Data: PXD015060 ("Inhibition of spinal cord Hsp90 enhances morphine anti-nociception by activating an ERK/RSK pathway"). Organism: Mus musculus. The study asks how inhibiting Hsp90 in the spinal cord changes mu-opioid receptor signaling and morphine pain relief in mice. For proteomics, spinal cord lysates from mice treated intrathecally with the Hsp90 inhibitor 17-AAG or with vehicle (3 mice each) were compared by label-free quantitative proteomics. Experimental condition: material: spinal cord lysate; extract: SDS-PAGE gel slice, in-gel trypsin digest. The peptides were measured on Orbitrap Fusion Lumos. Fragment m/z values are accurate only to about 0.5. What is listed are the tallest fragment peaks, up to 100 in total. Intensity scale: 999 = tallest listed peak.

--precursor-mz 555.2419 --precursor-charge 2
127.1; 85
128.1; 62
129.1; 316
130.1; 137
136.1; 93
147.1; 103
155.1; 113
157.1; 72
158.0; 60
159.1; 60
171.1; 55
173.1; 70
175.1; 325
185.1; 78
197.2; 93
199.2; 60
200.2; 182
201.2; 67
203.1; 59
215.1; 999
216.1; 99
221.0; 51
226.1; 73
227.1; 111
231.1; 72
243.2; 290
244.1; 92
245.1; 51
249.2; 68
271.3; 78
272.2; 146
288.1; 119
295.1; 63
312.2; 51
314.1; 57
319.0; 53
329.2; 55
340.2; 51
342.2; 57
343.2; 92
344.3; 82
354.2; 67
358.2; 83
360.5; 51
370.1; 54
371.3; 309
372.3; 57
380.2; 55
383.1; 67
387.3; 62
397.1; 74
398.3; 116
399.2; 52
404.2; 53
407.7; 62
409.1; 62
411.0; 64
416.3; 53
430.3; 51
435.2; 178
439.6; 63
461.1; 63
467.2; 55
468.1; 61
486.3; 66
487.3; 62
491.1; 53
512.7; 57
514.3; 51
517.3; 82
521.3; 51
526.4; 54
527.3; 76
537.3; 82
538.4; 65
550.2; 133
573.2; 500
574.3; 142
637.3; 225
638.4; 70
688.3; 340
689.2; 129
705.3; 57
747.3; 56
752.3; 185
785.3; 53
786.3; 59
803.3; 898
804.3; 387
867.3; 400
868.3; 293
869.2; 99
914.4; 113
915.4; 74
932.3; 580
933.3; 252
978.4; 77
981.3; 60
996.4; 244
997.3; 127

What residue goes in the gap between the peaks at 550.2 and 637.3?
The gap is 87.1, which matches serine (S), residue mass 87.0.

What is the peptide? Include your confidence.
IEDDSDM[+15.9949]IR
Assignment confidence: almost certain, 99%
Other candidates: none close

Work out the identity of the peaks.
175.1 y1, 288.1 y2, 435.2 y3, 550.2 y4, 637.3 y5, 752.3 y6, 867.3 y7, 996.4 y8, 243.2 b2, 358.2 b3, 157.1 y1-18, 978.4 y8-18, 340.2 b3-18, 215.1 a2, 638.4 y5 13C, 997.3 y8 13C